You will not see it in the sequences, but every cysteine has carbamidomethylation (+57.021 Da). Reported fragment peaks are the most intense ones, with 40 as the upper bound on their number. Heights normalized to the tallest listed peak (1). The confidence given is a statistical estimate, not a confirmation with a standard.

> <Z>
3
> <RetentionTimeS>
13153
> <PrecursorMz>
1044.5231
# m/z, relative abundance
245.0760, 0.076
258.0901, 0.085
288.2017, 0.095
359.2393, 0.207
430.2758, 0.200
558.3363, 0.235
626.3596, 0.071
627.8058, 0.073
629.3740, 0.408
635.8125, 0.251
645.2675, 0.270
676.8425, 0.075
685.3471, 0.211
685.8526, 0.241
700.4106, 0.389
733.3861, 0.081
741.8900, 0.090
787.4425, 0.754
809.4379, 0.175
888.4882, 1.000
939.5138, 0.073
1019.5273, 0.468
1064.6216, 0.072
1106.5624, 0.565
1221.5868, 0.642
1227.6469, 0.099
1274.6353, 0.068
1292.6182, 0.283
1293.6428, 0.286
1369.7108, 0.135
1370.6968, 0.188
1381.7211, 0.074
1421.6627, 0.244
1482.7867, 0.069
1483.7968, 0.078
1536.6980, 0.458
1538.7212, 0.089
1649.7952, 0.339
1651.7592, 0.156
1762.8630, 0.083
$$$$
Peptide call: SDGKPCPPFK[Carbamyl]IVILDEADSMTSAAQAALR
Confidence: 60%
Close rivals: [Carbamyl]-SDGKPCPPFKIVILDEADSMTSAAQAALR (40%)
The fragments leave the site open.
Source protein: Replication factor C subunit 4 (RFC4, P35249)
Protein positions: 136-164
Ions assigned (best match): 245.0760 [int DE], 258.0901 [int PC], 288.2017 [y2], 359.2393 [y3], 430.2758 [y4], 558.3363 [y5], 629.3740 [y6], 635.8125 [b11^2+], 645.2675 [b6], 676.8425 [b12-NH3^2+], 685.3471 [b12^2+], 685.8526 [b12^2+ 13C], 700.4106 [y7], 733.3861 [b13-NH3^2+], 741.8900 [b13^2+], 787.4425 [y8], 888.4882 [y9], 1019.5273 [y10], 1106.5624 [y11], 1221.5868 [y12], 1292.6182 [y13], 1369.7108 [b12], 1421.6627 [y14], 1482.7867 [b13], 1483.7968 [b13 13C], 1536.6980 [y15], 1649.7952 [y16], 1762.8630 [y17]

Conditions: organism=Homo sapiens. Sample details: strain: LoVo. The protein sample was treated with trypsin for digestion. Fragmentation was done with HCD.